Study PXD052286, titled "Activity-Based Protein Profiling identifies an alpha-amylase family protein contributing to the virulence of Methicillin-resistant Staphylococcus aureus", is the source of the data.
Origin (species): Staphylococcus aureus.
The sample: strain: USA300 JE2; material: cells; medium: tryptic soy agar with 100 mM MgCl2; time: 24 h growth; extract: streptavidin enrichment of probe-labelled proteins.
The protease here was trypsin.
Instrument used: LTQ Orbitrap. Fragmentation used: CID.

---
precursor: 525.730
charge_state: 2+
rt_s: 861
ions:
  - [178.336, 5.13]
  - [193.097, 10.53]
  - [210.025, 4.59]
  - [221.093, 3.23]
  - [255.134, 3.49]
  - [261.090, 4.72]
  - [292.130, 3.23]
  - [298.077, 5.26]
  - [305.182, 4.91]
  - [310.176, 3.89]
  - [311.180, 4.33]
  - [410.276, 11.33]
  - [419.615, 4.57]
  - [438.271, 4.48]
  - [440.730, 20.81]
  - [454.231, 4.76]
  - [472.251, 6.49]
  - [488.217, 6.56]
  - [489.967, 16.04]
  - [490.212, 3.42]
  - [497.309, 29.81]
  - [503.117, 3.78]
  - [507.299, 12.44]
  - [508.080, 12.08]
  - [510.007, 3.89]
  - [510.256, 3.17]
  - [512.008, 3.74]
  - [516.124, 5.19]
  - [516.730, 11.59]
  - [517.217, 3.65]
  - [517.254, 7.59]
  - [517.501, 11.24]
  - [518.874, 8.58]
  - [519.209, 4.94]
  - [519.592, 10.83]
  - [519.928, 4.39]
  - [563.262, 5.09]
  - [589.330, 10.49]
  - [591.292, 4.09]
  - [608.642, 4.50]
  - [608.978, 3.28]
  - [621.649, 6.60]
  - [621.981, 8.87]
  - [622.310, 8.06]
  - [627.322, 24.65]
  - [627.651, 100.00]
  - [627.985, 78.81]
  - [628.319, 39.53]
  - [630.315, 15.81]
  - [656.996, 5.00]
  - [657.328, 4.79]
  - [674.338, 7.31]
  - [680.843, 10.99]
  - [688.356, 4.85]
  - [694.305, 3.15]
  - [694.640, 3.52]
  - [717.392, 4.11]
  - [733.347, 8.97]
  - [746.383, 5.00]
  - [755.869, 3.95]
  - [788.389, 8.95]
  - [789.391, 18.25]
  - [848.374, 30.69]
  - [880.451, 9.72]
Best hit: AMDSNDIER, probability 60% / AMDSNDLER, probability 30%
Precursor neutral mass: 1049.445 Da
What each peak is (top candidate):
m/z 733.347: y_6
m/z 848.374: y_7 +D
m/z 490.212: y_8^2 +M
m/z 516.730: p-18^2
m/z 517.217: p-17^2